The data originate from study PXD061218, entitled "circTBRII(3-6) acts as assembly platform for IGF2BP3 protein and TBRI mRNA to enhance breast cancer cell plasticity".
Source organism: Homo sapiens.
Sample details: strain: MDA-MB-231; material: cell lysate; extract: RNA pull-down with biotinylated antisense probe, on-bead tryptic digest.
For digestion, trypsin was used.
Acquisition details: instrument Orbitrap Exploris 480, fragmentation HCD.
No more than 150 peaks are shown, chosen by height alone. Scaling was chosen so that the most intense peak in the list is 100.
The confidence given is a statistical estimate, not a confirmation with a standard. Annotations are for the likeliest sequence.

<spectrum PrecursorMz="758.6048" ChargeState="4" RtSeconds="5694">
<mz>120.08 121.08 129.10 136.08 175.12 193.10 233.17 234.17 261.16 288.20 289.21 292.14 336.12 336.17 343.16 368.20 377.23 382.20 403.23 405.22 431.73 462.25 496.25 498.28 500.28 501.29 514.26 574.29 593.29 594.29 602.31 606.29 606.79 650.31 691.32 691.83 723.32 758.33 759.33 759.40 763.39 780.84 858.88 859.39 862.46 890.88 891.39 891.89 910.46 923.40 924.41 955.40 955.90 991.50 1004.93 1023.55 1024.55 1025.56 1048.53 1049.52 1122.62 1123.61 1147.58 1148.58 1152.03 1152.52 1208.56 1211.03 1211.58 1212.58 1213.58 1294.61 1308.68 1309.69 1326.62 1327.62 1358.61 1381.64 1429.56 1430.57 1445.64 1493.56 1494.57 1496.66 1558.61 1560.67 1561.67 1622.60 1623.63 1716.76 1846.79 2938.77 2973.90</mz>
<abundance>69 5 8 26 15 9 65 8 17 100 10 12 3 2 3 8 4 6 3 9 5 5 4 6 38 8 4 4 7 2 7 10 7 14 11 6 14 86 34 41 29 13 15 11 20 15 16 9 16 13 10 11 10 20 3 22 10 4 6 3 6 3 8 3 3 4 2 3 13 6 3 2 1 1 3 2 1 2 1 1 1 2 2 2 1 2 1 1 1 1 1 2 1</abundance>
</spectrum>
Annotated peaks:
  120.08 immonium F
  121.08 immonium F isotope
  136.08 immonium Y
  175.12 y1
  233.17 a2
  234.17 a2 isotope
  261.16 b2
  288.20 y2
  289.21 y2 isotope
  292.14 PGH internal
  336.12 GYD internal
  403.23 y3
  405.22 LPGH internal
  462.25 PGHLG internal
  496.25 y8++
  500.28 y4
  501.29 y4 isotope
  574.29 y10-CH4SO++
  593.29 PGHLGM internal
  594.29 PGHLGM internal isotope
  606.29 y10++
  606.79 y10++ isotope
  691.32 y12-CH4SO++
  691.83 y12-CH4SO++ isotope
  723.32 y12++
  780.84 y13++
  858.88 y15-CH4SO++
  859.39 y15-CH4SO++ isotope
  890.88 y15++
  891.39 y15++ isotope
  891.89 y15++ 2nd isotope
  910.46 b9
  923.40 y16-CH4SO++
  955.40 y16++
  955.90 y16++ isotope
  991.50 y8
  1004.93 y17++
  1023.55 b10
  1024.55 b10 isotope
  1025.56 b10 2nd isotope
  1122.62 b11
  1123.61 b11 isotope
  1147.58 y10-CH4SO
  1148.58 y10-CH4SO isotope
  1211.58 y10
  1212.58 y10 isotope
  1213.58 y10 2nd isotope
  1294.61 y11-CH4SO
  1308.68 b13
  1309.69 b13 isotope
  1358.61 y11
  1381.64 y12-CH4SO
  1445.64 y12
  1496.66 y13-CH4SO
  1560.67 y13
  1561.67 y13 isotope
  1716.76 y15-CH4SO
Matches:
1. FLPGHLGMGLVEGYDSM(+15.99)GYEM(+15.99)SKPDLR, 0.99
Modified residues: oxidation on M17 and oxidation on M21; Calculated monoisotopic mass: 3030.3926 Da; Intensity explained: 68%; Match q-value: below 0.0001; Source protein: DNA topoisomerase 3-alpha (TOP3A, Q13472); Location: 559-585; Taxon: Homo sapiens; Precursor neutral mass: 3030.390 Da